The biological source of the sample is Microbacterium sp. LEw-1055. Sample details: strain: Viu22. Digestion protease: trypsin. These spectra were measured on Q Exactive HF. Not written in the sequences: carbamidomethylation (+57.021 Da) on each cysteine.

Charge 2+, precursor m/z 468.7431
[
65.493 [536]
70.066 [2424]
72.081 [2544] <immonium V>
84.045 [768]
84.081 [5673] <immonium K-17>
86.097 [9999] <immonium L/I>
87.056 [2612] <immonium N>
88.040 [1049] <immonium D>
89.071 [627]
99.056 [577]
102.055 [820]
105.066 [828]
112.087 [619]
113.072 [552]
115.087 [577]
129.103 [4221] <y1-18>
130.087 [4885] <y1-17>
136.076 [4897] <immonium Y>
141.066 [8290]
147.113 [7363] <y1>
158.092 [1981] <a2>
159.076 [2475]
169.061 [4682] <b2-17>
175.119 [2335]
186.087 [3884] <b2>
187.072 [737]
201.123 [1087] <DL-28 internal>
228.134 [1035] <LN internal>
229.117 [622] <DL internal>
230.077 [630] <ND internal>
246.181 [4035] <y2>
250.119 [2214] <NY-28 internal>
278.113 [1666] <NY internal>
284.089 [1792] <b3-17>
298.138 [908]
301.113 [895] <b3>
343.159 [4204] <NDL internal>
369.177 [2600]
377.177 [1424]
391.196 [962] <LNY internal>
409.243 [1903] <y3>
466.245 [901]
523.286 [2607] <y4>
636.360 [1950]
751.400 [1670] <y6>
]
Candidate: ANDLNYVK
Confidence: 0.99
Also possible: nothing close
PTMs: none
Calculated monoisotopic mass: 935.4712 Da
Precursor error: +0.4 ppm
Explained intensity: 73%
Bonds covered: 6 of 7
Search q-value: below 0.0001